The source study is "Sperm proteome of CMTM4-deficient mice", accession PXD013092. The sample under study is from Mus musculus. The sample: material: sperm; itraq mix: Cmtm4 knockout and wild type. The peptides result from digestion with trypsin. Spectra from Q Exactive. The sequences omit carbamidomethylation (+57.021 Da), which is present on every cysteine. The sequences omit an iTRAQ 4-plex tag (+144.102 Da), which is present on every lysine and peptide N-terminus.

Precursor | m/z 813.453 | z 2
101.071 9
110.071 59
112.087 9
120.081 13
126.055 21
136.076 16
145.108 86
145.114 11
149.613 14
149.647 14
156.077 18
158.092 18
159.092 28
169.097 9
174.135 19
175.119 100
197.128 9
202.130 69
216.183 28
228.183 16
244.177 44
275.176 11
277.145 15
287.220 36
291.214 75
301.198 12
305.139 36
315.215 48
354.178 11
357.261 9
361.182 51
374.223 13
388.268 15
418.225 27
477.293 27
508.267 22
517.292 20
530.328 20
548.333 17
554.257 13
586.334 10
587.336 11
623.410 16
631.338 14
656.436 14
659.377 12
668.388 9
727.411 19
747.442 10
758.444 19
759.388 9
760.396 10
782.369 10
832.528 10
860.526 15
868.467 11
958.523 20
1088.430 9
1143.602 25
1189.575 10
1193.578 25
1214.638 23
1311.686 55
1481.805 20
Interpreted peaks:
175.119: y1+
145.108: tag ion
202.130: b1+
1311.686: y12+
315.215: b2+
287.220: a2+
1143.602: y10+
1214.638: y11+
958.523: y8+
530.328: y4+
174.135: a1+
758.444: y6+
158.092: y1-NH3+
554.257: int PAGQAE
659.377: y5+
354.178: int PAGQ
868.467: b8+
112.087: imm. R-NH3
101.071: imm. Q
668.388: b6+
Top hit: GLPAGQAEVEIIER
Probability: 99%
Competing matches: none
PTMs: only the fixed ones
Monoisotopic mass: 1624.8906 Da
Matched intensity: 42%
Cleavages seen: 9 of 13
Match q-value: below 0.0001
Protein: Cilia- and flagella-associated protein 91 (Cfap91, Q8BRC6)
Protein positions: 229-242
Species: Mus musculus
Residues whose order the peaks leave open: G5-Q6, A7-E8, I11-E13